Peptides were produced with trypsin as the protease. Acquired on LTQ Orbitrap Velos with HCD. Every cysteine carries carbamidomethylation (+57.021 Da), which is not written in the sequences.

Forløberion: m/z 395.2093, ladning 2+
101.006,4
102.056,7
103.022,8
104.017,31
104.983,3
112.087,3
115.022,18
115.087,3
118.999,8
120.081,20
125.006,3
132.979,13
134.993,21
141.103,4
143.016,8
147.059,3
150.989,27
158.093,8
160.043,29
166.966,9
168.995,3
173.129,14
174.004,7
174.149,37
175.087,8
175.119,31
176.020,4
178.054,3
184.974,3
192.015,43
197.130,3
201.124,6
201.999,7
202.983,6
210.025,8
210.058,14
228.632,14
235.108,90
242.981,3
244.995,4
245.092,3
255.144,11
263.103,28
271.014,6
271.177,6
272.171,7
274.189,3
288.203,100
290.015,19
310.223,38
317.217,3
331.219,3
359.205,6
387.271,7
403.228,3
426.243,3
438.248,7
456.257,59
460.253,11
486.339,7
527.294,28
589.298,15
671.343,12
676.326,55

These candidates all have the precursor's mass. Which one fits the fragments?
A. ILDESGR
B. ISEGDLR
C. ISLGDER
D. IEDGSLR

Best fit: B

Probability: 0.99
Fragment matches: 288.20 = y2, 676.33 = y6, 175.12 = y1, 589.30 = y5, 173.13 = a2, 460.25 = y4, 158.09 = y1-17, 102.06 = imm. E, 201.12 = b2, 271.18 = y2-17, 112.09 = imm. R-17, 403.23 = y3